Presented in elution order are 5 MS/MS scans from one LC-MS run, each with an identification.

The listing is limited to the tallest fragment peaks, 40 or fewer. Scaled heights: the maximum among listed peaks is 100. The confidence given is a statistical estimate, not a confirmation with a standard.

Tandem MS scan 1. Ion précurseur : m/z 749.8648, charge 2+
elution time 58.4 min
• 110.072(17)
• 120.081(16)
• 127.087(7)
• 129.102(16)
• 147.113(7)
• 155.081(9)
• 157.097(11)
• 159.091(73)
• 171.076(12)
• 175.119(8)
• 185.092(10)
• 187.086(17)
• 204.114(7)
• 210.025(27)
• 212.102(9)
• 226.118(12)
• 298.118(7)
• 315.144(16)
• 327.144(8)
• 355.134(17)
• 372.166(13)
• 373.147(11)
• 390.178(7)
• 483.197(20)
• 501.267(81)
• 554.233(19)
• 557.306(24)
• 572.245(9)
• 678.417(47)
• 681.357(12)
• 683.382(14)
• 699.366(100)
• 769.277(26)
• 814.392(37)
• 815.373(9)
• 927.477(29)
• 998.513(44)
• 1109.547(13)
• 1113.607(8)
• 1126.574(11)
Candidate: EGWQALDPTPQEK - 0.99
Error: +3.4 ppm; Precursor neutral mass: 1497.715 Da
What each peak is:
• 110.072(17) unassigned
• 120.081(16) unassigned
• 127.087(7) unassigned
• 129.102(16) y(1)-H2O
• 147.113(7) y(1)
• 155.081(9) unassigned
• 157.097(11) unassigned
• 159.091(73) imm W
• 171.076(12) unassigned
• 175.119(8) unassigned
• 185.092(10) unassigned
• 187.086(17) unassigned
• 204.114(7) unassigned
• 210.025(27) unassigned
• 212.102(9) unassigned
• 226.118(12) internal PQ
• 298.118(7) unassigned
• 315.144(16) internal WQ
• 327.144(8) unassigned
• 355.134(17) unassigned
• 372.166(13) internal GWQ
• 373.147(11) b(3)
• 390.178(7) unassigned
• 483.197(20) b(4)-H2O
• 501.267(81) y(4)
• 554.233(19) b(5)-H2O
• 557.306(24) unassigned
• 572.245(9) b(5)
• 678.417(47) unassigned
• 681.357(12) y(6)-H2O
• 683.382(14) unassigned
• 699.366(100) y(6)
• 769.277(26) unassigned
• 814.392(37) y(7)
• 815.373(9) unassigned
• 927.477(29) y(8)
• 998.513(44) y(9)
• 1109.547(13) y(10)-NH3
• 1113.607(8) unassigned
• 1126.574(11) y(10)

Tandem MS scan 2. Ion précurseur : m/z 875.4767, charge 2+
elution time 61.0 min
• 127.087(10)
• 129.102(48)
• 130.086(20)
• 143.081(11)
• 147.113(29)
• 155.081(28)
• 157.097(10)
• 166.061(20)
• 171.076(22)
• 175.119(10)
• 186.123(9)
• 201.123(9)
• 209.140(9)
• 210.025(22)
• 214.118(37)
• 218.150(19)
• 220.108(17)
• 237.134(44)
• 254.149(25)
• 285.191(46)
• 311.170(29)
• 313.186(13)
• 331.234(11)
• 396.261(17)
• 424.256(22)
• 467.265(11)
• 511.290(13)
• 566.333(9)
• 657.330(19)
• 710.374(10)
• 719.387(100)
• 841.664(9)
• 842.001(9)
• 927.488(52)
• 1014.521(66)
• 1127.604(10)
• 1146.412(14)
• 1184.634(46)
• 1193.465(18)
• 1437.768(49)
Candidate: VGGVPGVGISPEAQAAAAAK - 0.99
Error: -1.9 ppm; Precursor neutral mass: 1748.939 Da
What each peak is:
• 127.087(10) internal PG-CO
• 129.102(48) a(2)
• 130.086(20) y(1)-NH3
• 143.081(11) internal AA
• 147.113(29) y(1)
• 155.081(28) internal PG
• 157.097(10) b(2)
• 166.061(20) unassigned
• 171.076(22) unassigned
• 175.119(10) unassigned
• 186.123(9) a(3)
• 201.123(9) y(2)-NH3
• 209.140(9) unassigned
• 210.025(22) unassigned
• 214.118(37) b(3)
• 218.150(19) y(2)
• 220.108(17) unassigned
• 237.134(44) unassigned
• 254.149(25) internal GVP
• 285.191(46) a(4)
• 311.170(29) internal GGVP
• 313.186(13) b(4)
• 331.234(11) unassigned
• 396.261(17) unassigned
• 424.256(22) internal PGVGI
• 467.265(11) b(6)
• 511.290(13) internal PGVGIS
• 566.333(9) b(7)
• 657.330(19) unassigned
• 710.374(10) unassigned
• 719.387(100) y(16) 2+
• 841.664(9) unassigned
• 842.001(9) unassigned
• 927.488(52) y(10)
• 1014.521(66) y(11)
• 1127.604(10) y(12)
• 1146.412(14) unassigned
• 1184.634(46) y(13)
• 1193.465(18) unassigned
• 1437.768(49) y(16)

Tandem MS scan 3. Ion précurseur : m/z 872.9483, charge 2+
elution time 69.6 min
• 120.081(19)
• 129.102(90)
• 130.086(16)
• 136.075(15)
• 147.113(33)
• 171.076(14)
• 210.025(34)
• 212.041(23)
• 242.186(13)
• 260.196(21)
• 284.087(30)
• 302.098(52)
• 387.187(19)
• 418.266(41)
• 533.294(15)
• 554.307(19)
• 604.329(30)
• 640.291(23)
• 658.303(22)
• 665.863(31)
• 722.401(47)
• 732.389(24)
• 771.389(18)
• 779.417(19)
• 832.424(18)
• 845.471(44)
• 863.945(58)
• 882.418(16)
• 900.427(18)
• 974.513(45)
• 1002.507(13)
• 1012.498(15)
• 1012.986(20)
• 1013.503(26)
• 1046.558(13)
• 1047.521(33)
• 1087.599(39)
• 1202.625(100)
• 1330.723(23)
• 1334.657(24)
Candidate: EGDLKDLELQADSAIK - 0.99
Error: -4.0 ppm; Precursor neutral mass: 1743.882 Da
What each peak is:
• 120.081(19) unassigned
• 129.102(90) y(1)-H2O
• 130.086(16) y(1)-NH3
• 136.075(15) unassigned
• 147.113(33) y(1)
• 171.076(14) unassigned
• 210.025(34) unassigned
• 212.041(23) unassigned
• 242.186(13) y(2)-H2O
• 260.196(21) y(2)
• 284.087(30) b(3)-H2O
• 302.098(52) b(3)
• 387.187(19) internal DSAI
• 418.266(41) y(4)
• 533.294(15) y(5)
• 554.307(19) unassigned
• 604.329(30) y(6)
• 640.291(23) b(6)-H2O
• 658.303(22) b(6)
• 665.863(31) y(12) 2+
• 722.401(47) y(13) 2+
• 732.389(24) y(7)
• 771.389(18) b(7)
• 779.417(19) unassigned
• 832.424(18) unassigned
• 845.471(44) y(8)
• 863.945(58) precursor-H2O 2+
• 882.418(16) b(8)-H2O
• 900.427(18) b(8)
• 974.513(45) y(9)
• 1002.507(13) unassigned
• 1012.498(15) unassigned
• 1012.986(20) unassigned
• 1013.503(26) unassigned
• 1046.558(13) unassigned
• 1047.521(33) unassigned
• 1087.599(39) y(10)
• 1202.625(100) y(11)
• 1330.723(23) y(12)
• 1334.657(24) unassigned

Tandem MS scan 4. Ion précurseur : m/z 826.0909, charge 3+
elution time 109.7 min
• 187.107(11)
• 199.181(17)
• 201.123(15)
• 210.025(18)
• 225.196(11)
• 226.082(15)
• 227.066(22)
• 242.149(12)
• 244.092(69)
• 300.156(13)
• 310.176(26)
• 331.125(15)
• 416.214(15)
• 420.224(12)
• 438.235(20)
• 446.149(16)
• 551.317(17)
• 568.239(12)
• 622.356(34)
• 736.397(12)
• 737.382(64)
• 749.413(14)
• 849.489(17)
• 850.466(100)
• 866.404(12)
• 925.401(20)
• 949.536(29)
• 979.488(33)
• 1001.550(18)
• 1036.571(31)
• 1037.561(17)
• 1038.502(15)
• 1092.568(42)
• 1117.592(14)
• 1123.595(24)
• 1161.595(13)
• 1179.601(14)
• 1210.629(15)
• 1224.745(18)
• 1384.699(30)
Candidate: N[Deamidated]QSDIVAHLLSSSSSVIDALQYK - 0.85; NQ[Deamidated]SDIVAHLLSSSSSVIDALQYK - 0.15
The peaks do not settle the modification site.
Error: +0.6 ppm; Precursor neutral mass: 2475.251 Da
What each peak is, taking the likeliest candidate:
• 187.107(11) internal SV
• 199.181(17) unassigned
• 201.123(15) internal LS
• 210.025(18) unassigned
• 225.196(11) unassigned
• 226.082(15) b(2)-H2O
• 227.066(22) b(2)-NH3
• 242.149(12) internal LQ
• 244.092(69) b(2)
• 300.156(13) internal IDA
• 310.176(26) y(2)
• 331.125(15) b(3)
• 416.214(15) unassigned
• 420.224(12) y(3)-H2O
• 438.235(20) y(3)
• 446.149(16) b(4)
• 551.317(17) y(4)
• 568.239(12) unassigned
• 622.356(34) y(5)
• 736.397(12) unassigned
• 737.382(64) y(6)
• 749.413(14) unassigned
• 849.489(17) unassigned
• 850.466(100) y(7)
• 866.404(12) b(8)
• 925.401(20) unassigned
• 949.536(29) y(8)
• 979.488(33) b(9)
• 1001.550(18) unassigned
• 1036.571(31) y(9)
• 1037.561(17) unassigned
• 1038.502(15) unassigned
• 1092.568(42) b(10)
• 1117.592(14) unassigned
• 1123.595(24) y(10)
• 1161.595(13) b(11)-H2O
• 1179.601(14) b(11)
• 1210.629(15) y(11)
• 1224.745(18) unassigned
• 1384.699(30) y(13)

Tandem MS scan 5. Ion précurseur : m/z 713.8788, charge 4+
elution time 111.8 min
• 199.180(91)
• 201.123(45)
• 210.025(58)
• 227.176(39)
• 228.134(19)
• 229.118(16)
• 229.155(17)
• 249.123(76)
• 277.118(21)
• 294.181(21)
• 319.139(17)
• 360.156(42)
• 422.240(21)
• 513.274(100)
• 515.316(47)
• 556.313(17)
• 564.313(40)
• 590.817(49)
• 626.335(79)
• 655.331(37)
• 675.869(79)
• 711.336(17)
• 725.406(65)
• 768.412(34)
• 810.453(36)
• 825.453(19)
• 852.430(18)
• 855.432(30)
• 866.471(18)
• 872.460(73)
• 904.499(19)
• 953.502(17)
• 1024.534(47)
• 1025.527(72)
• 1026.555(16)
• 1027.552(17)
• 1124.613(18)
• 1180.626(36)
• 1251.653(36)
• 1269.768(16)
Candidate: EFTPPVQAAYQK[Carbamyl]VVAGVANALAHKYH - 0.90
Error: +3.2 ppm; Precursor neutral mass: 2851.486 Da
What each peak is:
• 199.180(91) unassigned
• 201.123(45) unassigned
• 210.025(58) unassigned
• 227.176(39) unassigned
• 228.134(19) internal VQ
• 229.118(16) unassigned
• 229.155(17) unassigned
• 249.123(76) a(2)
• 277.118(21) b(2)
• 294.181(21) internal PPV
• 319.139(17) y(2)
• 360.156(42) b(3)-H2O
• 422.240(21) internal PPVQ
• 513.274(100) unassigned
• 515.316(47) unassigned
• 556.313(17) unassigned
• 564.313(40) internal PPVQAA
• 590.817(49) y(11) 2+
• 626.335(79) y(12) 2+
• 655.331(37) y(5)
• 675.869(79) y(13) 2+
• 711.336(17) unassigned
• 725.406(65) y(14) 2+
• 768.412(34) y(6)
• 810.453(36) unassigned
• 825.453(19) unassigned
• 852.430(18) b(8)-H2O
• 855.432(30) unassigned
• 866.471(18) y(16)-NH3 2+
• 872.460(73) unassigned
• 904.499(19) unassigned
• 953.502(17) y(8)
• 1024.534(47) y(9)
• 1025.527(72) unassigned
• 1026.555(16) unassigned
• 1027.552(17) y(19) 2+
• 1124.613(18) unassigned
• 1180.626(36) y(11)
• 1251.653(36) y(12)
• 1269.768(16) unassigned

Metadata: This sample is of Homo sapiens origin. Recorded for this sample: material: lung tissue; clinical group: adjacent non-malignant lung tissue; method: nanoLC-MS/MS, Q Exactive Plus, data-dependent, label-free. MS/MS fragmentation: HCD.